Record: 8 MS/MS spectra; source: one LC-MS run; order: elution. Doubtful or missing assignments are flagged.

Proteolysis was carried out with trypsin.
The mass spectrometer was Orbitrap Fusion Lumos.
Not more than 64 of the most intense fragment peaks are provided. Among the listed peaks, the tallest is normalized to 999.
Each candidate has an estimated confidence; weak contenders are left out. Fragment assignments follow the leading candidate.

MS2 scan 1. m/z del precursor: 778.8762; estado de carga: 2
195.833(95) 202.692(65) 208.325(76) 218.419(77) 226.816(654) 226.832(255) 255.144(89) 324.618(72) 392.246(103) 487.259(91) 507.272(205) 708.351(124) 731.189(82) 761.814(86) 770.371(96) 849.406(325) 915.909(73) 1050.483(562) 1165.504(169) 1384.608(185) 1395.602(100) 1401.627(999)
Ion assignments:
487.259	y_4
849.406	y_8
1050.483	y_10 +SN
1165.504	y_11 +N(deam)
392.246	b_1 +(tmtpro)-S
507.272	b_2 +N(deam)
708.351	b_4 +SN
255.144	y_2-NH3
770.371	p-NH3²⁺
Candidate: (tmtpro)-SN(deam)SNSSSTSQPR
Assignment confidence: 80%
Alternatives: none

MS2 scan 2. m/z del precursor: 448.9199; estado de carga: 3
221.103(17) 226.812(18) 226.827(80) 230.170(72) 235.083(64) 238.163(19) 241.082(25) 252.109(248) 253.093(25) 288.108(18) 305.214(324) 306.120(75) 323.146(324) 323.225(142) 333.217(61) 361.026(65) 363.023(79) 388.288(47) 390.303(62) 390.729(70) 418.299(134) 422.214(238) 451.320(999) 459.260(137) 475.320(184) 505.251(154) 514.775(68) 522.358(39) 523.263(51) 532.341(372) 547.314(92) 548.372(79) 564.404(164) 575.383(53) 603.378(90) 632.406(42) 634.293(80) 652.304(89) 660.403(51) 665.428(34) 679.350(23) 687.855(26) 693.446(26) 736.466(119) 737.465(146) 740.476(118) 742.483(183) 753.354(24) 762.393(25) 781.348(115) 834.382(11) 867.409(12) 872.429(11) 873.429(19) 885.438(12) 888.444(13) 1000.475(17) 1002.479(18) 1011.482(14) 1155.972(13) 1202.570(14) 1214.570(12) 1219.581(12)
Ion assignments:
451.320	y_1 +K(tmtpro)
564.404	y_2 +I
693.446	y_3 +E
252.109	b_2 +NH
323.146	b_3 +A
422.214	b_4 +V
523.263	b_5 +T
652.304	b_6 +E
781.348	b_7 +E
235.083	b_2-NH3
306.120	b_3-NH3
505.251	b_5-H2O
634.293	b_6-H2O
753.354	a_7
305.214	cleaved tag
Candidate: NHAVTEEIK(tmtpro)
Assignment confidence: 99%
Alternatives: none
Mods: a TMTpro tag on K9 | Monoisotopic mass: 1343.7370 Da | Matched intensity: 50%

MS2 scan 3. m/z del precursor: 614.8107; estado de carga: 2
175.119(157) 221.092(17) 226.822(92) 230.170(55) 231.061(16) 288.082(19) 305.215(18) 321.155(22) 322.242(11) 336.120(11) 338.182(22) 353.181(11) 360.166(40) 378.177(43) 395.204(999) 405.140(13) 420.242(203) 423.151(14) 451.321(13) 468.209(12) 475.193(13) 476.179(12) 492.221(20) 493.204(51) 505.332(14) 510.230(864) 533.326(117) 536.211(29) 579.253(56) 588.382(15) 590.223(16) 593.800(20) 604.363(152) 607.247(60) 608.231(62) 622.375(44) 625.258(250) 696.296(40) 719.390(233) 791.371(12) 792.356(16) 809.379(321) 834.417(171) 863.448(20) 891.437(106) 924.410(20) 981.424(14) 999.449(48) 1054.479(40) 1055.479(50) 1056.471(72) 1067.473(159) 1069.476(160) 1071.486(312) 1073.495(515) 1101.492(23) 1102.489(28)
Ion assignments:
175.119	y_1 +R
338.182	y_2 +Y
395.204	y_3 +G
510.230	y_4 +D
625.258	y_5 +N(deam)
696.296	y_6 +A
809.379	y_7 +L
420.242	b_1 +(tmtpro)-D
533.326	b_2 +L
604.363	b_3 +A
719.390	b_4 +N(deam)
834.417	b_5 +D
891.437	b_6 +G
321.155	y_2-NH3
378.177	y_3-NH3
492.221	y_4-H2O
493.204	y_4-NH3
607.247	y_5-H2O
608.231	y_5-NH3
791.371	y_7-H2O
792.356	y_7-NH3
505.332	a_2
863.448	a_6
221.092	int GY
231.061	int N(deam)D
288.082	int N(deam)DG
336.120	int DGY
305.215	cleaved tag
Candidate: (tmtpro)-DLAN(deam)DGYR
Assignment confidence: 99%
Alternatives: none
Mods: a TMTpro tag on the N-terminus and deamidation on N4 | Monoisotopic mass: 1227.6056 Da | Matched intensity: 68%

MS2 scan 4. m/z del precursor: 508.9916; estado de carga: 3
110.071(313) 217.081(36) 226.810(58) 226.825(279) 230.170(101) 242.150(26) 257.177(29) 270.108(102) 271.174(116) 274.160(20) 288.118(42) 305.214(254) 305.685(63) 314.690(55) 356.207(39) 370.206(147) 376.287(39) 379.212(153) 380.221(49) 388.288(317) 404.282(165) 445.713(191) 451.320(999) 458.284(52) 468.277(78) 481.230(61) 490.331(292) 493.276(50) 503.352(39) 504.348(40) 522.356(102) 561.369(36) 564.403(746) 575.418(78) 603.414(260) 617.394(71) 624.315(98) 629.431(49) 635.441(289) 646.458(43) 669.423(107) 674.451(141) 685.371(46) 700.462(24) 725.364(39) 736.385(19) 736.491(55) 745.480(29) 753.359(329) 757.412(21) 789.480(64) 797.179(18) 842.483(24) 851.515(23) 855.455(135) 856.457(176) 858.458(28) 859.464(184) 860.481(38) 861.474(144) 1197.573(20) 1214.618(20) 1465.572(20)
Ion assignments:
451.320	y_1 +K(tmtpro)
564.403	y_2 +L
635.441	y_3 +A
736.491	y_4 +T
851.515	y_5 +D
490.331	b_2 +K(tmtpro)G
603.414	b_3 +L
674.451	b_4 +A
789.480	b_5 +D
575.418	a_3
646.458	a_4
242.150	int GLA
270.108	int ADT-H2O
288.118	int ADT
305.214	cleaved tag
Candidate: K(tmtpro)GLADTALK(tmtpro)
Assignment confidence: 90%
Alternatives: none
Mods: a TMTpro tag on K1 and a TMTpro tag on K9 | Monoisotopic mass: 1523.9532 Da | Matched intensity: 44% | Source protein: DNA-directed RNA polymerase subunit beta' (rpoC, Q6MJ10) | Protein positions: 767-775

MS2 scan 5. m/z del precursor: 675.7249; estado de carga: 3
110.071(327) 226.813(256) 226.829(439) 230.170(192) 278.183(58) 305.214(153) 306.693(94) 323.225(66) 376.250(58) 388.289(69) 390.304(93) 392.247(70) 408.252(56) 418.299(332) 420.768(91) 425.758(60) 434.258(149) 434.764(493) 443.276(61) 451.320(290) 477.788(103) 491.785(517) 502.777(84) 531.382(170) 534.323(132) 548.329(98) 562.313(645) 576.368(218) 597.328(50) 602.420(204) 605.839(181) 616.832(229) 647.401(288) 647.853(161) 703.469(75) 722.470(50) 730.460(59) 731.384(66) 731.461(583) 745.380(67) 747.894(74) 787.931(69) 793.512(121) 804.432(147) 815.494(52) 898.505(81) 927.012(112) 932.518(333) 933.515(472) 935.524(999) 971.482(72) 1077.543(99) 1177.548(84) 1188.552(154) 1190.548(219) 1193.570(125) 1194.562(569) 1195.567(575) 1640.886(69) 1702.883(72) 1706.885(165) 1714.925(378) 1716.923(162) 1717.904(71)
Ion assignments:
451.320	y_1 +K(tmtpro)
722.470	y_4 +SAI
793.512	y_5 +A
647.853	y_9²⁺
747.894	y_11²⁺ +AE
804.432	y_12²⁺ +L
418.299	b_1 +(tmtpro)-L
531.382	b_2 +L
602.420	b_3 +A
731.461	b_4 +E
434.764	b_5²⁺ +H
491.785	b_6²⁺ +N
548.329	b_7²⁺ +L
616.832	b_8²⁺ +D(na)
731.384	b_11²⁺ +ASA
787.931	b_12²⁺ +I
425.758	b_5-H2O²⁺
390.304	a_1
703.469	a_4
110.071	imm(H)
305.214	cleaved tag
Candidate: (tmtpro)-LLAEHNLDASAIK(tmtpro) and a sodium ion in place of a proton (+21.982 Da), position not fixed by the fragments
Assignment confidence: 90%
Alternatives: none

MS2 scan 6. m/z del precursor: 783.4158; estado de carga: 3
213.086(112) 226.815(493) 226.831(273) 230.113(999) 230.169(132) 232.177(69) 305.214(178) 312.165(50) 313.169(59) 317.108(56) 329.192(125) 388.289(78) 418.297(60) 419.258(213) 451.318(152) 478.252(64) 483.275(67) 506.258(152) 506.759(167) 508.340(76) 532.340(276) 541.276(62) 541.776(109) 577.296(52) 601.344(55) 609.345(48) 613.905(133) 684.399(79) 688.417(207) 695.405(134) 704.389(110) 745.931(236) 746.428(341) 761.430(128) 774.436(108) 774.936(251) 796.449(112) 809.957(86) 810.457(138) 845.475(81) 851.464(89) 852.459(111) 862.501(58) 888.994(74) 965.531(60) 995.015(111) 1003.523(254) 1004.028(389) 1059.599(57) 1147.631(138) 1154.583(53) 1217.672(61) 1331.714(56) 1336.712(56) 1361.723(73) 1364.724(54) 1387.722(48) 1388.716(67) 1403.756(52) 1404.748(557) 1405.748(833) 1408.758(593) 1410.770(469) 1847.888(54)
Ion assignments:
230.113	y_2 +PN
419.258	b_1 +(tmtpro)-N
532.340	b_2 +L
695.405	b_3 +Y
796.449	b_4 +T
688.417	b_6²⁺ +FK(tmtpro)
745.931	b_7²⁺ +N(deam)
809.957	b_8²⁺ +Q
845.475	b_9²⁺ +A
888.994	b_10²⁺ +S
1003.523	b_12²⁺ +ND
213.086	y_2-NH3
1387.722	y_10-H2O
1388.716	y_10-NH3
995.015	b_12-NH3²⁺
317.108	int SND
305.214	cleaved tag
746.428	b_7²⁺ M+1
810.457	b_8²⁺ M+1
1004.028	b_12²⁺ M+1
Candidate: (tmtpro)-NLYTFK(tmtpro)N(deam)QASNDLPN
Assignment confidence: 95%
Alternatives: none
Mods: a TMTpro tag on the N-terminus, a TMTpro tag on K6 and deamidation on N7 | Monoisotopic mass: 2347.2305 Da | Matched intensity: 38%

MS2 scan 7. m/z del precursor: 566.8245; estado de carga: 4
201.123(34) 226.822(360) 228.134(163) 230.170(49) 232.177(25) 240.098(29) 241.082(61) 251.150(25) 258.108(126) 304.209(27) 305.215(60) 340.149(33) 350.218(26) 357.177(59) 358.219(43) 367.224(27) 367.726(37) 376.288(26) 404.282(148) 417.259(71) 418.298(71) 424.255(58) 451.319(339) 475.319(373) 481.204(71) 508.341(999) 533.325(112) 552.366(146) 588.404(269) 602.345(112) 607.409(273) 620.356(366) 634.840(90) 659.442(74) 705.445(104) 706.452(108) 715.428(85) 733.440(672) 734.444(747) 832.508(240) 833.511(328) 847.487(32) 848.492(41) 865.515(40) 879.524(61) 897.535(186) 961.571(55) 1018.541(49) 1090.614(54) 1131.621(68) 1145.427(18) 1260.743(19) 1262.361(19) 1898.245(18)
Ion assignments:
451.319	y_1 +K(tmtpro)
552.366	y_2 +T
350.218	y_3²⁺ +F
897.535	y_5 +PT
404.282	b_1 +(tmtpro)-V
475.319	b_2 +A
588.404	b_3 +L
659.442	b_4 +A
1018.541	b_7 +EN(deam)D
1131.621	b_8 +L
634.840	b_9²⁺ +H
879.524	y_5-H2O
376.288	a_1
481.204	int N(deam)DLH
305.215	cleaved tag
Candidate: (tmtpro)-VALAEN(deam)DLHVPTFTK(tmtpro)
Assignment confidence: 95%
Alternatives: none
Mods: a TMTpro tag on the N-terminus, deamidation on N6 and a TMTpro tag on K15 | Monoisotopic mass: 2263.2709 Da | Matched intensity: 26%

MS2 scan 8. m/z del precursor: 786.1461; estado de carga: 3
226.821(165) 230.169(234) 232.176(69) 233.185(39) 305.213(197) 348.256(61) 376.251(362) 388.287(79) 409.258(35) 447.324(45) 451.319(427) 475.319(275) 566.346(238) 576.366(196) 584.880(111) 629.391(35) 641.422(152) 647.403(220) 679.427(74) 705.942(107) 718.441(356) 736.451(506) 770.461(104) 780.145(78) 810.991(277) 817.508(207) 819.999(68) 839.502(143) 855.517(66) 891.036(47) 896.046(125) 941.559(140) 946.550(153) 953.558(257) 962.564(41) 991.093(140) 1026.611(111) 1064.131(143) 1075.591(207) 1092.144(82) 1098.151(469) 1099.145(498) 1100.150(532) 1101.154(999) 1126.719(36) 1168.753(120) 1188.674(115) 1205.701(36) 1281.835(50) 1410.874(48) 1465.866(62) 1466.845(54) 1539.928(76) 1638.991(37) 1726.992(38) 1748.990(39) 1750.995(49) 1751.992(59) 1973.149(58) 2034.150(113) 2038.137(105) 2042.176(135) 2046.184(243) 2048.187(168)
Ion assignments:
451.319	y_1 +K(tmtpro)
679.427	y_3 +DL
1638.991	y_9
819.999	y_9²⁺
855.517	y_10²⁺ +A
647.403	b_3 +VK(tmtpro)D
718.441	b_4 +A
839.502	b_10²⁺
953.558	b_12²⁺ +DL
810.991	y_9-H2O²⁺
629.391	b_3-H2O
780.145	p-H2O³⁺
305.213	cleaved tag
Candidate: VK(tmtpro)DADK(tmtpro)DIIADLK(tmtpro)
Assignment confidence: 20%
Alternatives: VK(tmtpro)DADK(tmtpro)DIIALDK(tmtpro), probability 5%